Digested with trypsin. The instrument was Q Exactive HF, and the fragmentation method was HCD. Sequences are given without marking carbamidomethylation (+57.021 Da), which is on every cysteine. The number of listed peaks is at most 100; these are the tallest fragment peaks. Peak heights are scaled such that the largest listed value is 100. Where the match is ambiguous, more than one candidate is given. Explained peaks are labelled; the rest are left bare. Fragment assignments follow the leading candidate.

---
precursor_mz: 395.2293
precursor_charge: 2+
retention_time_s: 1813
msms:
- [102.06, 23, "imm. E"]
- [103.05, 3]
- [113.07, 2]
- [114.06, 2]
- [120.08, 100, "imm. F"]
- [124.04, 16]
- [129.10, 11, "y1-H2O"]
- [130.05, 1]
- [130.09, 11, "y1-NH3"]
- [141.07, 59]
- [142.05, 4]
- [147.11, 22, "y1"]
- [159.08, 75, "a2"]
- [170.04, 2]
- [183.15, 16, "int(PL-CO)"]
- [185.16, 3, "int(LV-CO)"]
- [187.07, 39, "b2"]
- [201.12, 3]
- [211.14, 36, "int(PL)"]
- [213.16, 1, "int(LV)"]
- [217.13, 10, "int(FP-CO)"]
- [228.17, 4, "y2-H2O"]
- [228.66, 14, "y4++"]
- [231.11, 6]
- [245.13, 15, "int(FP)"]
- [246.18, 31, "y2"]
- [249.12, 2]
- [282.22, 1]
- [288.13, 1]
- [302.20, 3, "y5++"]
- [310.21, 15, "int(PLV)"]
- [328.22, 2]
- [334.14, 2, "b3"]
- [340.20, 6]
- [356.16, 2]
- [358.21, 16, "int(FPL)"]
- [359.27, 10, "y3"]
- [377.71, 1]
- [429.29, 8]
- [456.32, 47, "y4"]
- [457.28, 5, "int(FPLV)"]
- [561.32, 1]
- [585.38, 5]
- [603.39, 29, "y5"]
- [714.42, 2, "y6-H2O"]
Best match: GEFPLVK 99%
Modified residues: none; Calculated mass: 788.4432 Da; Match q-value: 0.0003; Order not shown by the fragments: G1-E2